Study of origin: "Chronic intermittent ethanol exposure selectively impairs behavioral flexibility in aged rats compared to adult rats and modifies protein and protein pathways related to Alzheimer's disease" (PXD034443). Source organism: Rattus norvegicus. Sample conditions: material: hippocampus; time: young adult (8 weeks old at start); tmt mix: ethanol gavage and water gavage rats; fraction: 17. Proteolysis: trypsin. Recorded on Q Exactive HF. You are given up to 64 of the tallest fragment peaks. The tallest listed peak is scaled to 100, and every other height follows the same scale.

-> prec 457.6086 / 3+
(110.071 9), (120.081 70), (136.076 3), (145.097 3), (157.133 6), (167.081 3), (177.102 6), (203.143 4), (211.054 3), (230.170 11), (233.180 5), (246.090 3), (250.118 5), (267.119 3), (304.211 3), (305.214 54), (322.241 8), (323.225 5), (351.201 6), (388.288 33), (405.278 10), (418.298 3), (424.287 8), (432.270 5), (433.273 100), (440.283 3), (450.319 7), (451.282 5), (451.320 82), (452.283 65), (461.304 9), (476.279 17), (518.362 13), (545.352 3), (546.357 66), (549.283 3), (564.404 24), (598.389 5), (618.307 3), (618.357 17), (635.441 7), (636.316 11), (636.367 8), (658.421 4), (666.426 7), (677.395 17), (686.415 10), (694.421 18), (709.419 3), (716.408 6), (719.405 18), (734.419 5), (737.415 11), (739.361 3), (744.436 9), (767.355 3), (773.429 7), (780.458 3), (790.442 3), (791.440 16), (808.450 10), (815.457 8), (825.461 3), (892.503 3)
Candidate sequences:
#1 [+304.2071]-GAMGIWK[+304.2071]	50%
#2 [+304.2071]-GAMIGWK[+304.2071]	35%
The peaks leave doubt about the order of one residue pair.
Ions assigned, assuming the first: 305.214: whole tag, 405.278: a2, 433.273: b2, 451.320: y1, 716.408: b5-H2O, 734.419: b5